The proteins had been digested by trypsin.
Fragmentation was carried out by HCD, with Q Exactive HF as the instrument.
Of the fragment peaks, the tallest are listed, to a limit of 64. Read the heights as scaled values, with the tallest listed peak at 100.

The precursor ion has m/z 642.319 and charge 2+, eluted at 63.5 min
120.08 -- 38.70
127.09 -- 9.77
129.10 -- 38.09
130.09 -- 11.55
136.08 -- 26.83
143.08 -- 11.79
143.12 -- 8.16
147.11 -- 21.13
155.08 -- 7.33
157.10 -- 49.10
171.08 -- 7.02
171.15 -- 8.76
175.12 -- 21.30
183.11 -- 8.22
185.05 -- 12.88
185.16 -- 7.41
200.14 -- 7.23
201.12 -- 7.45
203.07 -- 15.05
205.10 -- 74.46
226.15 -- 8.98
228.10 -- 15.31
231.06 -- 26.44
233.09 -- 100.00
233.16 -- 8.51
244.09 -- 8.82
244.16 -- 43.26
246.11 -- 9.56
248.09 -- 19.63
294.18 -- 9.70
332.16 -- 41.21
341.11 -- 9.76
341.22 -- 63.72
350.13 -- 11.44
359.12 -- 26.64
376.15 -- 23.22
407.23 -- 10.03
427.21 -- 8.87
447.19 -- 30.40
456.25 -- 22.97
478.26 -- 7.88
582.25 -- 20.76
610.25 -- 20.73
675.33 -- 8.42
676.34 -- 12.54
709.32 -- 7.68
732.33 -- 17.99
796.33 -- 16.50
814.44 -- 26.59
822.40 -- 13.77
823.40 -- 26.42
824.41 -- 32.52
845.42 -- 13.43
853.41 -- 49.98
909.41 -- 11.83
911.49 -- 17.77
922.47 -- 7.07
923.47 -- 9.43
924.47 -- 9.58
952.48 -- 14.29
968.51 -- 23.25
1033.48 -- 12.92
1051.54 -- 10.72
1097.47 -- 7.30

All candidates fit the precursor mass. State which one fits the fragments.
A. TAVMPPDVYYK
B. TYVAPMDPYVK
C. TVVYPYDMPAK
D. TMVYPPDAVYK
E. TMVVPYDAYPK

E; TMVVPYDAYPK.

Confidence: very high
Peak assignments: [(147.11, "y1"), (244.16, "y2"), (407.23, "y3"), (478.26, "y4"), (853.41, "y7"), (427.21, "y7^2"), (952.48, "y8"), (1051.54, "y9"), (233.09, "b2"), (332.16, "b3"), (129.10, "y1-H2O"), (130.09, "y1-NH3"), (226.15, "y2-H2O"), (205.10, "a2"), (350.13, "internal-YDA"), (376.15, "internal-PYD"), (447.19, "internal-PYDA"), (610.25, "internal-PYDAY"), (136.08, "Imm-Y")]